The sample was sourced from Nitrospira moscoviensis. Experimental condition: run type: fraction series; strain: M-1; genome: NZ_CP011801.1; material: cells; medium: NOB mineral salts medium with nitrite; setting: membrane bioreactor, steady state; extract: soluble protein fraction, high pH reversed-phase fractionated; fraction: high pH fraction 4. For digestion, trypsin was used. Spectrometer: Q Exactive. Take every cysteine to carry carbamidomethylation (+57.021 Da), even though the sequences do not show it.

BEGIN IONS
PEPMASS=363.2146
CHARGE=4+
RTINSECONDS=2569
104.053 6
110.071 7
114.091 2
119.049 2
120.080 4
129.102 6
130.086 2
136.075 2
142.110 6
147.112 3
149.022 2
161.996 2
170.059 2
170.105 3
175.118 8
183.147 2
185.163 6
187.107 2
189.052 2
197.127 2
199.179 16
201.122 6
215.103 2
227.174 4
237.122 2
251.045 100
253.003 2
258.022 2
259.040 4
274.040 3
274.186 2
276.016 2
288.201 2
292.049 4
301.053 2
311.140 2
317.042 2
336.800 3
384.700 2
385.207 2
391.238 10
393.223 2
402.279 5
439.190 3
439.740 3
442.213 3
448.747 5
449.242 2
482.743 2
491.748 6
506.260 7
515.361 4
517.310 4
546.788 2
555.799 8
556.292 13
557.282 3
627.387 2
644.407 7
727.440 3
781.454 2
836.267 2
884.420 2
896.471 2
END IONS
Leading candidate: LLIVDDHELVRK
Estimated probability: 99%
Modifications: none
Elemental formula: C65H112N18O19
Precursor error: -4.0 ppm
Share of listed intensity explained: 28%
Cleavages seen: 9 of 11
Protein match: Transcriptional regulatory protein DevR (DosR) (devR, A0A0K2G7Q0)
Position in protein: 8-19
Taxon: Nitrospira moscoviensis
Ions assigned: 110.071 (immonium H); 129.102 (y1-H2O); 130.086 (y1-NH3); 147.112 (y1); 199.179 (a2); 227.174 (b2); 391.238 (y6^2); 402.279 (y3); 439.740 (y7-H2O^2); 448.747 (y7^2); 506.260 (y8^2); 515.361 (y4); 546.788 (y9-H2O^2); 555.799 (y9^2); 627.387 (y5-NH3); 644.407 (y5); 781.454 (y6)